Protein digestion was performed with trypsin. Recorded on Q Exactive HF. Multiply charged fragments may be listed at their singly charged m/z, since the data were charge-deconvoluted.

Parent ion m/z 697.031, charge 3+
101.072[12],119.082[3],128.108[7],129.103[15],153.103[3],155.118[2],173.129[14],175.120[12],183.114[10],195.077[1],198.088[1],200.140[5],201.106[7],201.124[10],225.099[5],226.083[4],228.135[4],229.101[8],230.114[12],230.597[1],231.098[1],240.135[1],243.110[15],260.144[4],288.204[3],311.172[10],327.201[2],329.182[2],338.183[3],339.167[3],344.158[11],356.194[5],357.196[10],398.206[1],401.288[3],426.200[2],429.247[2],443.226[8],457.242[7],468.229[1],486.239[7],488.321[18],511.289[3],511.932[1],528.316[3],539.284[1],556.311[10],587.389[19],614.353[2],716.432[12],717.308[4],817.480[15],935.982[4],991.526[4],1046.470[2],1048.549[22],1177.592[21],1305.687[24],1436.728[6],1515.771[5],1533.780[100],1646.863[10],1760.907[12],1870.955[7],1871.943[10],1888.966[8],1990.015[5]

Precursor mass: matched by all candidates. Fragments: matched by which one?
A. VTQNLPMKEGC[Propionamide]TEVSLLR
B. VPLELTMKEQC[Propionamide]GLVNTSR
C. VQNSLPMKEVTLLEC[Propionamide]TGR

A, sequence VTQNLPMKEGC[Propionamide]TEVSLLR.

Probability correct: 90%
Ions assigned: 1533.780 [y13] | 1305.687 [y11] | 1048.549 [y9] | 1177.592 [y10] | 587.389 [y5] | 488.321 [y4] | 243.110 [internal QN] | 817.480 [y7] | 173.129 [a2] | 230.114 [internal TQ] | 716.432 [y6] | 175.120 [y1] | 101.072 [imm(Q)] | 1760.907 [y15] | 344.158 [internal TQN] | 201.124 [b2] | 311.172 [b3-H2O] | 357.196 [internal PMK] | 1646.863 [y14] | 556.311 [b5] | 183.114 [b2-H2O] | 1871.943 [y16-NH3] | 1888.966 [y16] | 443.226 [b4] | 229.101 [internal PM] | 201.106 [internal PM-CO] | 1870.955 [y16-H2O] | 457.242 [internal TQNL] | 486.239 [internal PMKE] | 1436.728 [y12] | 200.140 [internal NL-CO] | 1990.015 [y17] | 356.194 [internal QNL] | 1515.771 [y13-H2O] | 228.135 [internal NL] | 991.526 [y8] | 717.308 [internal PMKEGC[Propionamide]] | 260.144 [internal MK] | 935.982 [y16-H2O++] | 401.288 [y3] | 288.204 [y2] | 528.316 [a5] | 329.182 [b3] | 426.200 [b4-NH3] | 539.284 [b5-NH3] | 231.098 [internal TE]